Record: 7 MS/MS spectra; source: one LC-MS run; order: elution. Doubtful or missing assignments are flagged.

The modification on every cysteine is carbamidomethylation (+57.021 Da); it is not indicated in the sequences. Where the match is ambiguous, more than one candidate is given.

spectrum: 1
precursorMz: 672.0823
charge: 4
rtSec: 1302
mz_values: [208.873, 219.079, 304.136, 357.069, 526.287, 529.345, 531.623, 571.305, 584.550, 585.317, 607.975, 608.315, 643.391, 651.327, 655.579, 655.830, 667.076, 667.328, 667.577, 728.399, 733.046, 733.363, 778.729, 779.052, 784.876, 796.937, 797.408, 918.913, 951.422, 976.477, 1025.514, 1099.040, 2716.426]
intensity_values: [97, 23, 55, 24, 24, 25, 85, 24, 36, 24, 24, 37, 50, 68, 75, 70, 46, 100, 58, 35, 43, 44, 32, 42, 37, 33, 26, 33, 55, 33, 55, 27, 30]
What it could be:
#1 M[+15.9949]TTHFVEGGDHGNREDKINQLIR at M+2, probability 0.90
PTMs: oxidation on M1 | Calculated mass: 2682.2932 Da | Observed mass: 2684.300 Da (M+2 peak)
Explained peaks:
m/z 667.33: p-NH3 4+
m/z 531.62: y13 3+
m/z 655.58: p-CH4SO 4+
m/z 655.83: p-CH4SO 4+ isotope
m/z 667.58: p-NH3 4+ isotope
m/z 1025.51: y18 2+
m/z 643.39: y5
m/z 667.08: p-H2O 4+
m/z 733.05: y19 3+
m/z 608.32: y16 3+ isotope
m/z 728.40: y12 2+
m/z 796.94: y13 2+
m/z 778.73: y20 3+
m/z 1099.04: y19 2+
m/z 529.35: y4
m/z 607.98: y16 3+

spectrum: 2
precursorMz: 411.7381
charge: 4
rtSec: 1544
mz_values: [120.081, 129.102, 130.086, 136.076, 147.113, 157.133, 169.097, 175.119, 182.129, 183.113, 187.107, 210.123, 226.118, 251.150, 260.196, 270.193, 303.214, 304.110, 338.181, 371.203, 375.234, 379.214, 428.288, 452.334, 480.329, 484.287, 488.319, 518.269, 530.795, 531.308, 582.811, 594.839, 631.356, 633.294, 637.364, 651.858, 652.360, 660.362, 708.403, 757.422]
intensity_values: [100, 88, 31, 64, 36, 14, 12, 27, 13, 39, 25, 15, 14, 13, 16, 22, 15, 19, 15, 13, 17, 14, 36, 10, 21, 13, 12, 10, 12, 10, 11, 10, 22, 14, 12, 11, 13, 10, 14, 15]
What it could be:
#1 QVINKDVFRDPALK at M+1, probability 0.99
PTMs: none | Calculated mass: 1641.9202 Da | Observed mass: 1642.923 Da (M+1 peak)
Explained peaks:
m/z 120.08: imm. F
m/z 129.10: y1-H2O
m/z 428.29: y4
m/z 147.11: y1
m/z 130.09: y1-NH3
m/z 260.20: y2
m/z 210.12: b2-H2O
m/z 708.40: y12 2+
m/z 652.36: y11 2+ isotope
m/z 530.80: y9 2+
m/z 651.86: y11 2+
m/z 518.27: internal DVFR
m/z 594.84: y10 2+

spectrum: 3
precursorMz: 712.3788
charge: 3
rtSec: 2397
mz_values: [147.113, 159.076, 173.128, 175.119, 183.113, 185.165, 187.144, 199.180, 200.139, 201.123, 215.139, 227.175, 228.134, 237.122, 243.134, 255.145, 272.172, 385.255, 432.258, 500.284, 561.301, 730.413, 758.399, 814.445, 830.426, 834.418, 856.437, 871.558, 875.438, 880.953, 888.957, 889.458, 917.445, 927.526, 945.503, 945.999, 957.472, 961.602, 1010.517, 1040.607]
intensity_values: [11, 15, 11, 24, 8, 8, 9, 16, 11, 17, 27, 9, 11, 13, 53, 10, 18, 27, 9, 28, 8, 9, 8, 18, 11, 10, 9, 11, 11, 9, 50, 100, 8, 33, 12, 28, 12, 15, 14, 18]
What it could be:
#1 IEIPANRYDLLCLEGISR at M+3, probability 0.80
#2 IEIPAN[+0.9840]RYDLLCLEGISR at M+2, probability 0.10
The 1 Da shift has two readings: isotope or deamidation.
Observed mass: 2134.115 Da (M+3 peak)
Explained peaks (top candidate):
m/z 889.46: y15 2+ isotope
m/z 243.13: b2
m/z 888.96: y15 2+
m/z 946.00: y16 2+ isotope
m/z 215.14: a2
m/z 175.12: y1
m/z 945.50: y16 2+
m/z 834.42: y7
m/z 432.26: y4
m/z 561.30: y5

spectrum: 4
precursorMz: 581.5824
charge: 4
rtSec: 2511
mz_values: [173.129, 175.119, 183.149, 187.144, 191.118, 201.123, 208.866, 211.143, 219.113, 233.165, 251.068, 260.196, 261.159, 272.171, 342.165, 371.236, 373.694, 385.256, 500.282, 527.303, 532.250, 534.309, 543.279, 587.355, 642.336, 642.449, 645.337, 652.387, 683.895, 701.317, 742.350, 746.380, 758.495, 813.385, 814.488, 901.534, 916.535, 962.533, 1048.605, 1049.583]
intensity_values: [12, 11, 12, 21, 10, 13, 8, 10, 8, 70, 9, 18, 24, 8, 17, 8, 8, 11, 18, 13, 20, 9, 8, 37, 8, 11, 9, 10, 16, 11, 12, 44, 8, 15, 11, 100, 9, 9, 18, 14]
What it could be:
#1 TIRYPDPLISLHDTVVIEIK at M+1, probability 0.90
PTMs: none | Calculated mass: 2321.2995 Da | Observed mass: 2322.300 Da (M+1 peak)
Explained peaks:
m/z 746.38: b6
m/z 187.14: a2
m/z 532.25: internal RYPD
m/z 260.20: y2
m/z 683.90: y12 2+
m/z 527.30: y9 2+
m/z 916.54: y8
m/z 534.31: b4
m/z 371.24: b3
m/z 373.69: b6 2+

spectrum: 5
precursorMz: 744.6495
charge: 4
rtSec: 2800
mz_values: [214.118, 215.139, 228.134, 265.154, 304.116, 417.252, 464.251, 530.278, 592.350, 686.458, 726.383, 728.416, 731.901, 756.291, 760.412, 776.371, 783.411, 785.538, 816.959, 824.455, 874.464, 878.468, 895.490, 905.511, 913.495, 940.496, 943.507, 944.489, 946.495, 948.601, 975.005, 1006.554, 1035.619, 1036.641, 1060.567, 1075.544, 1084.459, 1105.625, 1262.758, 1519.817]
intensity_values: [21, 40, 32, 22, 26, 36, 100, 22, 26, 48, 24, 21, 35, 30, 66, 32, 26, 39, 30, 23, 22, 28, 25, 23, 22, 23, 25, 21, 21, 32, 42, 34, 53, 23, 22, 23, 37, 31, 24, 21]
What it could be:
#1 TITDVVNIGIGGSDLGPLM[+15.9949]VTEALKPYGK at M+1, probability 0.95
PTMs: oxidation on M19 | Calculated mass: 2973.5733 Da | Observed mass: 2974.569 Da (M+1 peak)
Explained peaks:
m/z 464.25: y4
m/z 760.41: y14 2+
m/z 975.01: y19 2+
m/z 215.14: b2
m/z 731.90: y13 2+
m/z 1006.55: y9
m/z 228.13: internal NI
m/z 1105.63: y10
m/z 816.96: y15 2+
m/z 592.35: y5
m/z 895.49: b9-H2O
m/z 905.51: y8
m/z 874.46: y16 2+
m/z 913.50: b9
m/z 530.28: b5
m/z 214.12: internal VN
m/z 946.50: y18 2+
m/z 1519.82: y14
m/z 728.42: y14-CH4SO 2+

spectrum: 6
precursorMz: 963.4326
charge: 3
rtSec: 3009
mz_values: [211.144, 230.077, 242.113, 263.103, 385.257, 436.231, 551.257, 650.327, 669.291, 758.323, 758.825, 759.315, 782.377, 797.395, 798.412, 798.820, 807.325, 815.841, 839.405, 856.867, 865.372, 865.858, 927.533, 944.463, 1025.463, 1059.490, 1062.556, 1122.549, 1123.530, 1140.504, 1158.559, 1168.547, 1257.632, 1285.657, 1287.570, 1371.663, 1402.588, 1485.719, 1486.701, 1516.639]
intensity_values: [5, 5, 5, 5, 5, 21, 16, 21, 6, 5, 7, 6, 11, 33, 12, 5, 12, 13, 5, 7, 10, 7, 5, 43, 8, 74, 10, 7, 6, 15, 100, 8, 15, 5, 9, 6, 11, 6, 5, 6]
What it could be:
#1 STAGNTHLGGEDFDNNVVDFFVDNFR at M+1, probability 0.65
#2 STAGNTHLGGEDFDNNVVDFFVN[+0.9840]NFR at M+1, probability 0.25
Observed mass: 2887.276 Da (M+1 peak)
Explained peaks (top candidate):
m/z 1158.56: y9
m/z 1059.49: y8
m/z 944.46: y7
m/z 797.40: y6
m/z 650.33: y5
m/z 436.23: y3
m/z 551.26: y4
m/z 1257.63: y10
m/z 1140.50: b12
m/z 815.84: b16 2+
m/z 807.33: b16-NH3 2+
m/z 782.38: b8
m/z 1402.59: b14
m/z 865.37: b17 2+
m/z 1287.57: b13
m/z 1025.46: b11
m/z 758.83: b15 2+
m/z 856.87: b17-NH3 2+
m/z 1516.64: b15
m/z 669.29: b7
m/z 1485.72: y12
m/z 1371.66: y11
m/z 263.10: internal DF
m/z 242.11: b3-H2O
m/z 230.08: internal DN
m/z 839.41: b9

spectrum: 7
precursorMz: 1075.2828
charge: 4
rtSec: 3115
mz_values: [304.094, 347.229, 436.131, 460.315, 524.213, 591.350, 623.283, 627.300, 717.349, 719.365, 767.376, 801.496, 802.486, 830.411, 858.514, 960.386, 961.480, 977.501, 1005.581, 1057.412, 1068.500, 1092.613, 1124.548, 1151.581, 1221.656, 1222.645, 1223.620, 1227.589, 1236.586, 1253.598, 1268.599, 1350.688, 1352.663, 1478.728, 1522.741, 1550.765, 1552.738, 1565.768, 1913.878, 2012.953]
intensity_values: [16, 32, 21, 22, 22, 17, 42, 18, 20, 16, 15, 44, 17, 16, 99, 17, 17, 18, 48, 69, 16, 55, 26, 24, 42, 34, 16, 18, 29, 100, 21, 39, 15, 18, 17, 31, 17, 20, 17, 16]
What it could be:
#1 QLDRPGYFFEPTVFTDVKDN[+0.9840]TFLSQEESFGPIMIISK at M+1, probability 0.65
#2 QLDRPGYFFEPTVFTDVKDNTFLSQEESFGPIMIISK at M+2, probability 0.20
The 1 Da shift has two readings: isotope or deamidation.
Observed mass: 4297.102 Da (M+1 peak)
Explained peaks (top candidate):
m/z 1253.60: b10
m/z 858.51: y8
m/z 1092.61: y10
m/z 1005.58: y9
m/z 801.50: y7
m/z 1221.66: y11
m/z 1350.69: y12
m/z 347.23: y3
m/z 1550.77: b13
m/z 1236.59: b21 2+
m/z 1124.55: b9
m/z 460.32: y4
m/z 717.35: b12-H2O 2+
m/z 1565.77: y14
m/z 977.50: b8
m/z 627.30: b10 2+
m/z 1478.73: y13
m/z 1227.59: b21-H2O 2+
m/z 1913.88: b16
m/z 591.35: y5
m/z 1522.74: y27 2+
m/z 830.41: b7
m/z 2012.95: b17
m/z 1352.66: y35 3+
m/z 767.38: b13-NH3 2+

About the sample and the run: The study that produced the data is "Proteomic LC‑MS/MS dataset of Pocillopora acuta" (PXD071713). The sample derives from Pocillopora acuta. Pools of 10 larvae extracted with TFA and neutralised with Tris, reduced (TCEP), alkylated (chloroacetamide), trypsin-digested and C18-desalted. NanoLC on CSH C18 with a 45 min gradient, Q Exactive HF, positive ESI, Top20 DDA. Experimental condition: material: whole larvae (pool of 10); time: stage 4 settler. Proteins were cut into peptides with trypsin. The measurements used Q Exactive HF as the mass spectrometer and HCD for fragmentation.